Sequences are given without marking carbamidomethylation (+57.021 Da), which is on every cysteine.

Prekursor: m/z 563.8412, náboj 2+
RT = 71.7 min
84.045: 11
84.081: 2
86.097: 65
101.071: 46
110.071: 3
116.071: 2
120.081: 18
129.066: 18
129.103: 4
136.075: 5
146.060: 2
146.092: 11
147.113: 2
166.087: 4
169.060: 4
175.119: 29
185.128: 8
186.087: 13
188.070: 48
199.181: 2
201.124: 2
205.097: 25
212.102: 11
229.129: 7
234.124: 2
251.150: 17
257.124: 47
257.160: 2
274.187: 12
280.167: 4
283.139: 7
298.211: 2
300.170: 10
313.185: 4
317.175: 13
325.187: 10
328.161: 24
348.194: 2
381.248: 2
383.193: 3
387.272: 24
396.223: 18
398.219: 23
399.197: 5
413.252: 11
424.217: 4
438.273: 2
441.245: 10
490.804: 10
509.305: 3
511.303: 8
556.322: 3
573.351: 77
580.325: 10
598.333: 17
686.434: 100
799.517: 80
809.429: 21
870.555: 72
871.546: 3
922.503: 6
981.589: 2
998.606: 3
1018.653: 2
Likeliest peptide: AGQALLWLVR
Probability: 99%
Modified residues: none
Theoretical neutral mass: 1125.6659 Da
Precursor mass error: +1.8 ppm
Matched intensity: 67%
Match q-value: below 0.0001
From protein: Glycolipid transfer protein domain-containing protein (SMACR_01205, A0A8S8ZVZ2)
Protein positions: 100-109
Taxon: Sordaria macrospora
Residues the ladder does not order: A1-G2
Fragment ions:
  84.045 immonium Q-NH3
  86.097 immonium L/I
  101.071 a2+
  129.066 b2+
  175.119 y1+
  185.128 int. AL
  186.087 int. GQ
  229.129 a3+
  257.124 b3+
  257.160 y2-NH3+
  274.187 y2+
  298.211 int. ALL
  300.170 int. LW
  313.185 int. QAL
  328.161 b4+
  387.272 y3+
  413.252 a5+
  424.217 b5-NH3+
  441.245 b5+
  556.322 y4-NH3+
  573.351 y4+
  686.434 y5+
  799.517 y6+
  870.555 y7+
  981.589 y8-NH3+
  998.606 y8+

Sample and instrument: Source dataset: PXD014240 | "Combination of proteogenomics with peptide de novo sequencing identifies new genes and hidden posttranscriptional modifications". The sample originates from Sordaria macrospora. Proteolytic enzyme: trypsin.